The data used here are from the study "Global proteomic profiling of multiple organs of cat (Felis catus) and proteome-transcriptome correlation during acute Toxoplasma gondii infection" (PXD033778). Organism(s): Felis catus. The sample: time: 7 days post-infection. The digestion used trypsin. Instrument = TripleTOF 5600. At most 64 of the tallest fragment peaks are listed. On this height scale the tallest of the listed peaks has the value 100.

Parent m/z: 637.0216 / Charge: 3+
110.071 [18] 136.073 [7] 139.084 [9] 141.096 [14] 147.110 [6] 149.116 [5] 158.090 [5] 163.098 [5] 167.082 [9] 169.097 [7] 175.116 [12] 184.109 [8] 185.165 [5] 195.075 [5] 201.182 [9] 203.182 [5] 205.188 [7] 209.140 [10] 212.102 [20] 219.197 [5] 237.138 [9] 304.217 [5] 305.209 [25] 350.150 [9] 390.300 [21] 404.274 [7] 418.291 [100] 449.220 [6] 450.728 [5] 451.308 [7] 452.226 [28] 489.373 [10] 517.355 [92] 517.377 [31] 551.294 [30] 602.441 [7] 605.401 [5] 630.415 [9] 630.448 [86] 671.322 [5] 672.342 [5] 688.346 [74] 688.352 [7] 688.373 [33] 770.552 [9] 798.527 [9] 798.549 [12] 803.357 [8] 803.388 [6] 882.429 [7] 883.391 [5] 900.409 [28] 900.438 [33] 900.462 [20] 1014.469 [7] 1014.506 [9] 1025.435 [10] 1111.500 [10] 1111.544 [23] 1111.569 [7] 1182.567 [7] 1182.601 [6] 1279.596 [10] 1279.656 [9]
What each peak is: 110.071 imm. H | 158.090 y1-NH3 | 169.097 internal PA | 175.116 y1 | 184.109 internal PN-CO | 212.102 internal PN | 390.300 a1 | 418.291 b1 | 450.728 y8²⁺ | 452.226 y4 | 489.373 a2 | 517.355 b2 | 551.294 y5 | 630.448 b3 | 671.322 y6-NH3 | 688.346 y13-NH3²⁺ | 688.352 y6 | 798.549 b5 | 803.388 y7 | 882.429 y8-H2O | 883.391 y8-NH3 | 900.438 y8 | 1014.469 y9 | 1111.544 y10 | 1182.567 y11 | 1279.596 y12
Ranked matches:
  (+304.21)-IVLPAPNPDHVGGYR	0.99
PTMs: an iTRAQ 8-plex tag on the N-terminus
Error: -5.0 ppm
Share of listed intensity explained: 62%
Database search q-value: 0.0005
From protein: EF-hand domain-containing protein (SLC25A13, A0ABI7WB65)
Protein's organism: Felis catus